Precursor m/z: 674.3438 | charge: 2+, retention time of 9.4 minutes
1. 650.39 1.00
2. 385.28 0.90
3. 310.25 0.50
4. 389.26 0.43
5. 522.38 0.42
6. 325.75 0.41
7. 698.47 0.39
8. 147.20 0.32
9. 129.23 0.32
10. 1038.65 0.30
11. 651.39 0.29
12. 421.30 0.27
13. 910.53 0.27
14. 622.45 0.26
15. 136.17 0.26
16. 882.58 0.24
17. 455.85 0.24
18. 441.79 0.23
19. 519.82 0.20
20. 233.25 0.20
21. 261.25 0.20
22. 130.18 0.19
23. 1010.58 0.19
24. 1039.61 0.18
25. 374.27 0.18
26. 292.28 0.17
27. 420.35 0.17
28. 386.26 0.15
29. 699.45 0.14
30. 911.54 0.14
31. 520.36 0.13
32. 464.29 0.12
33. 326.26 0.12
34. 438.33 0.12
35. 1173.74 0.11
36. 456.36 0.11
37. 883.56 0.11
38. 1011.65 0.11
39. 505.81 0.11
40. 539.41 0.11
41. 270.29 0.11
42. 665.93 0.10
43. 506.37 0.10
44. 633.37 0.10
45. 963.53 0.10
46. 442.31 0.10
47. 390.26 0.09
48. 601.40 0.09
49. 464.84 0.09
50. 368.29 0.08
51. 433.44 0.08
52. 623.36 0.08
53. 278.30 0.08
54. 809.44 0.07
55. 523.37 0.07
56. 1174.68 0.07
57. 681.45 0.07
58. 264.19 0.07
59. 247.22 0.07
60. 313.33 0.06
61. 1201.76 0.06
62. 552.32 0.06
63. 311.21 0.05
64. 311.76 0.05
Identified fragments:
m/z 129.23: a1
m/z 136.17: imm(Y)
m/z 147.20: y1
m/z 270.29: b2
m/z 292.28: y2-H2O
m/z 310.25: y2
m/z 325.75: b5 2+
m/z 368.29: b3-NH3
m/z 374.27: b6 2+
m/z 385.28: b3
m/z 386.26: b3 isotope
m/z 420.35: y3-H2O
m/z 421.30: y3-NH3
m/z 438.33: y3
m/z 455.85: b7 2+
m/z 519.82: b8 2+
m/z 522.38: b4
m/z 523.37: b4 isotope
m/z 601.40: y4
m/z 622.45: a5
m/z 633.37: b5-NH3
m/z 650.39: b5
m/z 651.39: b5 isotope
m/z 681.45: y5-NH3
m/z 698.47: y5
m/z 699.45: y5 isotope
m/z 809.44: y6-NH3
m/z 882.58: a7
m/z 910.53: b7
m/z 911.54: b7 isotope
m/z 963.53: y7
m/z 1010.58: a8
m/z 1038.65: b8
m/z 1039.61: b8 isotope
m/z 1201.76: b9
Assignment: RLDHQPYQYK
Match probability: 99%
Could also be: n/a
Calculated mass: 1346.6731 Da; Precursor error: -0.1 ppm; Intensity explained: 72%; Organism: Apis mellifera; Observed mass: 1346.673 Da

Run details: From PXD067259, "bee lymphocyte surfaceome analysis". The material is from Apis mellifera. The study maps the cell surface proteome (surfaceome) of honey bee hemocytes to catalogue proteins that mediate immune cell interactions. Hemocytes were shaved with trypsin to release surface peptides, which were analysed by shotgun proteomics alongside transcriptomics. Experimental condition: material: hemocytes; extract: cell-surface tryptic shaving peptides. The digest was prepared with trypsin. Data were collected with HCD fragmentation on Orbitrap Exploris 240. The fragment scans are low resolution (about ±0.5 m/z).